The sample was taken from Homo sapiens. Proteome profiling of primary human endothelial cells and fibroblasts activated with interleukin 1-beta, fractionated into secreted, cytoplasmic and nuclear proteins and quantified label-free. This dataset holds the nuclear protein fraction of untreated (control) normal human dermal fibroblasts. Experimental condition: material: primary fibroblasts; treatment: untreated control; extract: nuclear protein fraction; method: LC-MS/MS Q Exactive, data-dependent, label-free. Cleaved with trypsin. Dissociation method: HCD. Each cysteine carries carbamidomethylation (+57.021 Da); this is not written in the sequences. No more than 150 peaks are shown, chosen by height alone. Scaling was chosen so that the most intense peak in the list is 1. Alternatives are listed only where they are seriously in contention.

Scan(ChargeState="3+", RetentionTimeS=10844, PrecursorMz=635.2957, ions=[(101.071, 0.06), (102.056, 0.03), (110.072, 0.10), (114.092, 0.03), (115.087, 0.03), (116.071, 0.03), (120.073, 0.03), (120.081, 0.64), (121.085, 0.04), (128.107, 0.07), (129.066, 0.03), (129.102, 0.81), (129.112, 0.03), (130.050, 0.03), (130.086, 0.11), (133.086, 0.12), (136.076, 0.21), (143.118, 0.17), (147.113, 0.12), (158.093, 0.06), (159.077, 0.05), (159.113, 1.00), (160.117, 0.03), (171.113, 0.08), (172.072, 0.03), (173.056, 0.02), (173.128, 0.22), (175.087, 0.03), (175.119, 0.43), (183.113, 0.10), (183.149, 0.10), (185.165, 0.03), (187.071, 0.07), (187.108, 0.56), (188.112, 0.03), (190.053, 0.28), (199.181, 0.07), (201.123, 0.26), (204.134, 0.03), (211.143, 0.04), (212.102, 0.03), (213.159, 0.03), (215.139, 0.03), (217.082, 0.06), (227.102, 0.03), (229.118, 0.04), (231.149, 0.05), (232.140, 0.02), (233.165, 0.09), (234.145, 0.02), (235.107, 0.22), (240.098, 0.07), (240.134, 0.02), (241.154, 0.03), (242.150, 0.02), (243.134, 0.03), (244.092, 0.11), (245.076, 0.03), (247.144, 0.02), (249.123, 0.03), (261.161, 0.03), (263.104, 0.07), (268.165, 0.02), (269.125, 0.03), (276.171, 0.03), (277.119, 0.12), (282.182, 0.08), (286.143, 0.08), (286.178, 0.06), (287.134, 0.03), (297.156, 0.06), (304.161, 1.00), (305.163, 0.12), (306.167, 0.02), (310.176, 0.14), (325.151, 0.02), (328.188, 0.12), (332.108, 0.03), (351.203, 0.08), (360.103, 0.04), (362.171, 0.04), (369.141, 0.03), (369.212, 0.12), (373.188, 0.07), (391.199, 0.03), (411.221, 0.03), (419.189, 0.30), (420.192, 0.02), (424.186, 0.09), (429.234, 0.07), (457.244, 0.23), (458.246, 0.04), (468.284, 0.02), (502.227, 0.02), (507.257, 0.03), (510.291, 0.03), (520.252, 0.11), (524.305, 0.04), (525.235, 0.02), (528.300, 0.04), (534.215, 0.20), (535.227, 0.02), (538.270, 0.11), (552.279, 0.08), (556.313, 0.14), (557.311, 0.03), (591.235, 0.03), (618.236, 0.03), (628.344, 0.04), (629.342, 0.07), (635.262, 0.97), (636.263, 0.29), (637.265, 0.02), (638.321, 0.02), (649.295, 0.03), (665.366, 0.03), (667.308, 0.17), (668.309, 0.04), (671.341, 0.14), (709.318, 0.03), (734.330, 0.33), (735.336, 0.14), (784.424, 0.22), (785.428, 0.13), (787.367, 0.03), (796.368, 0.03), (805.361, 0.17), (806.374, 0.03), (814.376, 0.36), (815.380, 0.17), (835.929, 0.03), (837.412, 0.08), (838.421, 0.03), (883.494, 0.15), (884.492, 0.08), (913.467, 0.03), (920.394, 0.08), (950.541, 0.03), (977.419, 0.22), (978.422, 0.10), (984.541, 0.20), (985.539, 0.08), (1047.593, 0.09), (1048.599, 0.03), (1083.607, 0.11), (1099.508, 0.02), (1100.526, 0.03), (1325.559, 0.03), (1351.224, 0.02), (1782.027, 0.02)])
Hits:
1. DFKFEFIGDAVTDDER [99%]
Mods: none | Chemical formula: C85H122N20O30 | Monoisotopic mass: 1902.8636 Da | Mass error: +0.9 ppm | Explained intensity: 35% | From protein: Rho GTPase-activating protein 10 (ARHGAP10, A1A4S6) | Residues: 66-81 | Measured neutral mass: 1902.865 Da | Stretches of unproven order: D1-F2, V11-T12
Annotation:
m/z 304.161: y2
m/z 120.081: immonium F
m/z 175.119: y1
m/z 814.376: b6
m/z 734.330: y6
m/z 419.189: y3
m/z 235.107: a2
m/z 977.419: y9
m/z 534.215: y4
m/z 815.380: b6+i
m/z 667.308: b5
m/z 805.361: y7
m/z 735.336: y6+i
m/z 305.163: y2+i
m/z 520.252: b4-H2O
m/z 538.270: b4
m/z 244.092: internal GDA
m/z 978.422: y9+i
m/z 424.186: internal FEF
m/z 552.279: internal FKFE
m/z 920.394: y8
m/z 373.188: b3-H2O
m/z 263.104: b2
m/z 158.093: y1-NH3
m/z 121.085: immonium F+i
m/z 360.103: internal DDE
m/z 668.309: b5+i
m/z 618.236: y5-NH3
m/z 102.056: immonium E
m/z 391.199: b3
m/z 129.112: immonium R
m/z 332.108: internal TDD
m/z 649.295: b5-H2O
m/z 287.134: y2-NH3
m/z 796.368: b6-H2O
m/z 1099.508: b9
m/z 420.192: y3+i
m/z 325.151: b5-H2O²⁺
m/z 306.167: y2+2i